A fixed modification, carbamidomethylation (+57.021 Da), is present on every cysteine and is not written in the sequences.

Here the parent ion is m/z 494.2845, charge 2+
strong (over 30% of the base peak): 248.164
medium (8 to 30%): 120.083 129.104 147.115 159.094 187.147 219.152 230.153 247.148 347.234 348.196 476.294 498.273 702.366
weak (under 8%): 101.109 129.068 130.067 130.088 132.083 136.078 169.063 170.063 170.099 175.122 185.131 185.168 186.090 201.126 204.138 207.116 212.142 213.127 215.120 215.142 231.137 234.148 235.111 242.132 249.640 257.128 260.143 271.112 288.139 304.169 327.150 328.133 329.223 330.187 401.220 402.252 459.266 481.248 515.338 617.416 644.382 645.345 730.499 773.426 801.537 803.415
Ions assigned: 175.122 is y1 +R; 402.252 is y4 +GIG; 515.338 is y5 +I; 644.382 is y6 +E; 773.426 is y7 +E; 215.142 is b2 +TL; 215.120 is y2-17; 187.147 is a2
Best match: TLEEIGIGR, likely; alternatively TLEVQLER, unlikely
More than one peptide fits the precursor and some of the fragments.

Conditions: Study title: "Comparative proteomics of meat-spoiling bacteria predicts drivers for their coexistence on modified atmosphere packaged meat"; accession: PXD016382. Conditions of this sample: material: bacterial cells; medium: meat simulation medium; time: exponential growth phase. The protease here was trypsin. These are HCD spectra acquired on Q Exactive HF-X.